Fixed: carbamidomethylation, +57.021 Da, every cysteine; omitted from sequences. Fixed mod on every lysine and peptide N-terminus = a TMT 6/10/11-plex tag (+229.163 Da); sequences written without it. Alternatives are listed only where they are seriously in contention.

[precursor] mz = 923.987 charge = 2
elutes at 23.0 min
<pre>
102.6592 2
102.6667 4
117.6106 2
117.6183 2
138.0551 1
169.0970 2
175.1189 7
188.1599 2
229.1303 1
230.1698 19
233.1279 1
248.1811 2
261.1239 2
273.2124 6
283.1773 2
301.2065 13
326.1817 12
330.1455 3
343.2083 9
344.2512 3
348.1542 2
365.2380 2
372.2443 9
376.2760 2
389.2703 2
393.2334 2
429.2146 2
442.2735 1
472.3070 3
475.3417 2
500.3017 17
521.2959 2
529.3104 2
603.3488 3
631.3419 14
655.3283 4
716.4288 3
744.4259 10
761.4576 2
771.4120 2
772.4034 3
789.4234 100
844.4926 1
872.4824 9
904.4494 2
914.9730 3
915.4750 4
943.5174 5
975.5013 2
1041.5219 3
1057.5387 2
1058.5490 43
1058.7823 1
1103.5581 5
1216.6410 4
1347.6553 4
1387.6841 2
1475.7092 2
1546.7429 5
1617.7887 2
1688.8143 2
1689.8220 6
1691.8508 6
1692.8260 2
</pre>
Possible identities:
#1 AAQMLQADPYSVPAR - confident, 99%
Molecular formula: C78[13C]4H132N21[15N]O24S
Theoretical neutral mass: 1845.9610 Da
Matched intensity: 84%
Backbone bonds with an ion: 12 of 14
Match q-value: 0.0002
Measured neutral mass: 1845.959 Da
Assignments:
int(PA)	169.0970
y1	175.1189
y2-NH3	229.1303
cleaved tag	230.1698
int(PY-CO)	233.1279
int(PY)	261.1239
a1	273.2124
b1	301.2065
y3-NH3	326.1817
int(PYS-H2O)	330.1455
y3	343.2083
a2	344.2512
int(PYS)	348.1542
b2	372.2443
y4	442.2735
a3	472.3070
b3	500.3017
y5	529.3104
a4	603.3488
b4	631.3419
a5	716.4288
b5	744.4259
y7-H2O	771.4120
y7-NH3	772.4034
y7	789.4234
a6	844.4926
b6	872.4824
y8	904.4494
precursor-H2O(2+)	914.9730
precursor-NH3(2+)	915.4750
b7	943.5174
b8-NH3	1041.5219
b8	1058.5490
y10	1103.5581
y11	1216.6410
y12	1347.6553
b11-H2O	1387.6841
y13	1475.7092

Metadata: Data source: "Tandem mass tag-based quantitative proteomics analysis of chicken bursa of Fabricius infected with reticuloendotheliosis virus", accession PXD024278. Sample from Gallus gallus. enzyme=trypsin. Acquisition details: instrument Q Exactive Plus, fragmentation HCD.